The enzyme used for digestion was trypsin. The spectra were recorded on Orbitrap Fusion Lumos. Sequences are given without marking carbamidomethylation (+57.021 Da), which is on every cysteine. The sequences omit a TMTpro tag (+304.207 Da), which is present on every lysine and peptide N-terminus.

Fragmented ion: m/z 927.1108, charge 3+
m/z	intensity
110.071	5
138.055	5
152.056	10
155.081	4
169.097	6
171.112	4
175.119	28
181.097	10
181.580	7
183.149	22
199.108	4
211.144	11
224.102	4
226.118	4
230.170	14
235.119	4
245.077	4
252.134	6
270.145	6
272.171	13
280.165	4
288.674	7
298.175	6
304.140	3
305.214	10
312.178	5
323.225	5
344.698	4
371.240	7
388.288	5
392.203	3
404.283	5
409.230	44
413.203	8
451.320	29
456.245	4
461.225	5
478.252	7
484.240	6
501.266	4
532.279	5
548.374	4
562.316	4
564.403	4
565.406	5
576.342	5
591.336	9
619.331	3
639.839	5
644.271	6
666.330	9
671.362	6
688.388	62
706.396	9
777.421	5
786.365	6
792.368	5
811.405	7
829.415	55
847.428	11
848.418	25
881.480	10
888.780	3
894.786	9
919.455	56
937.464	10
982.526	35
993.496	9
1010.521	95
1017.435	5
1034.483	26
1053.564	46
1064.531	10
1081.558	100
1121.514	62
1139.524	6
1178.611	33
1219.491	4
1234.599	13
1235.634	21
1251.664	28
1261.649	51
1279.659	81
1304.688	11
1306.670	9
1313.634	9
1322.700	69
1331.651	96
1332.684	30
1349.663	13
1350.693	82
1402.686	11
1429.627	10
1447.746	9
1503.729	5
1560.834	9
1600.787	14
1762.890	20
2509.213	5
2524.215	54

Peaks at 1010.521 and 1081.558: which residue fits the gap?
The residue matching the gap of 71.037 is alanine (A), residue mass 71.037.

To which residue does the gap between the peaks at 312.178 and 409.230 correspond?
Gap: 97.052 | Match: proline (P) | Residue mass: 97.053

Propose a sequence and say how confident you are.
RDFASEAPTAPLSDACPLS(ph)PHR
Confidence: very strong, 99%
Alternative assignments: none close

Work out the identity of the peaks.
1081.558 → b7
1331.651 → y12-H3PO4
1010.521 → b6
1350.693 → b10
1279.659 → b9
1322.700 → a10
688.388 → y6-H3PO4
1121.514 → y10-H3PO4
919.455 → y8-H3PO4
1261.649 → b9-H2O
1053.564 → a7
409.230 → y3
982.526 → a6
1178.611 → b8
1332.684 → b10-H2O
1251.664 → a9
175.119 → y1
1034.483 → y9-H3PO4
848.418 → y7-H3PO4
183.149 → PL-CO internal
1762.890 → b14
1600.787 → y15-H3PO4
211.144 → PL internal
1402.686 → y13-H3PO4
1064.531 → b7-NH3
305.214 → tag ion
181.097 → PT-H2O internal
1429.627 → y12
881.480 → b5
1447.746 → b11
1560.834 → b12
666.330 → y12-H3PO4++
591.336 → y5-H3PO4
993.496 → b6-NH3
413.203 → PLSD internal
478.252 → y4-H3PO4
288.674 → b2++
786.365 → y6
298.175 → PLS internal
644.271 → PLSDAC internal
252.134 → APT-H2O internal
270.145 → APT internal
169.097 → AP internal
484.240 → PLSDA internal
576.342 → b2
110.071 → immonium H
1503.729 → y14-H3PO4
777.421 → b4-NH3
312.178 → y2
1017.435 → y8
532.279 → b7-H2O++
171.112 → PT-CO internal
280.165 → b2-NH3++
344.698 → y6-H3PO4++
199.108 → PT internal
235.119 → PH internal
1219.491 → y10
392.203 → y3-NH3